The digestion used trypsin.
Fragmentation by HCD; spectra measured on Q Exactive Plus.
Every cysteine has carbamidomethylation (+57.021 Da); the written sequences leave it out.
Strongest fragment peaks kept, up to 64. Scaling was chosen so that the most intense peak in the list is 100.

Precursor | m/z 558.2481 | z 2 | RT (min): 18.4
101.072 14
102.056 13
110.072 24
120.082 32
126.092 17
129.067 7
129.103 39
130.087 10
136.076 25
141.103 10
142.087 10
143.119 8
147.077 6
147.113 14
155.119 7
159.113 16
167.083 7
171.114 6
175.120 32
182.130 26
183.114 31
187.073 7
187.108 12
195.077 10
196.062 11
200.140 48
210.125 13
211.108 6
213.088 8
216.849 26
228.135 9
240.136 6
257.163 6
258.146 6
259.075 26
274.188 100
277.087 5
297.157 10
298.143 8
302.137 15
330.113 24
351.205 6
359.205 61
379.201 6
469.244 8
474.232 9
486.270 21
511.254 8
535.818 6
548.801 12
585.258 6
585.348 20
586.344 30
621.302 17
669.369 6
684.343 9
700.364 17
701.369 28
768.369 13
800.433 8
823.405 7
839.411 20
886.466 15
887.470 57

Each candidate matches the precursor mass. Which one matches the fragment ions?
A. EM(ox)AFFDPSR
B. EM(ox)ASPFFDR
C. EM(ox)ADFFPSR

Choose A, EM(ox)AFFDPSR. Matched fragment ions of the b and y series: 7 for A, 4 for B and 5 for C.

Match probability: 99%
Fragment annotation: y1 at 175.12, y3 at 359.21, y4 at 474.23, y5 at 621.30, y6 at 768.37, y7 at 839.41, b2 at 277.09, b2-CH4SO at 213.09, b2-H2O at 259.08, b3-H2O at 330.11, a1 at 102.06, imm. F at 120.08